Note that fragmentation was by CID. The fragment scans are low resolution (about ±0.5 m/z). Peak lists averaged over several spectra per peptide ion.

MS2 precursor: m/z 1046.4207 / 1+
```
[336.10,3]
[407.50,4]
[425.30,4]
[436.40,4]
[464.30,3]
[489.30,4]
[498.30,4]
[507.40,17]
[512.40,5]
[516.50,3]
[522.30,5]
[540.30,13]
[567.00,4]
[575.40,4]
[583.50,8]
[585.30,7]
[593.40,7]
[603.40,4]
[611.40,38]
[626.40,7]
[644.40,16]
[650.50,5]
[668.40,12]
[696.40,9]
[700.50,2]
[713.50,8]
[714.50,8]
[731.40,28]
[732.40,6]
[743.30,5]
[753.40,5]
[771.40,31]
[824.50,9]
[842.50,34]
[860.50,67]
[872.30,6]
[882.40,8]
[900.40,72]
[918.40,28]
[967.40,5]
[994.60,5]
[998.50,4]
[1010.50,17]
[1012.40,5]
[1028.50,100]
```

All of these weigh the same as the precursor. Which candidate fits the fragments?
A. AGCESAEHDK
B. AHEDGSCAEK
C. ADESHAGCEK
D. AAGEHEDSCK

Candidate C.

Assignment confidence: 0.99
Peak labels:
ion	m/z
y5	507.40
b5-H2O	522.30
b5	540.30
b6	611.40
y6	644.40
b7	668.40
y7-NH3	714.50
y7	731.40
y7 isotope	732.40
b8-H2O	753.40
b8	771.40
y8-H2O	842.50
y8	860.50
b9-H2O	882.40
b9	900.40
parent-H2O	1028.50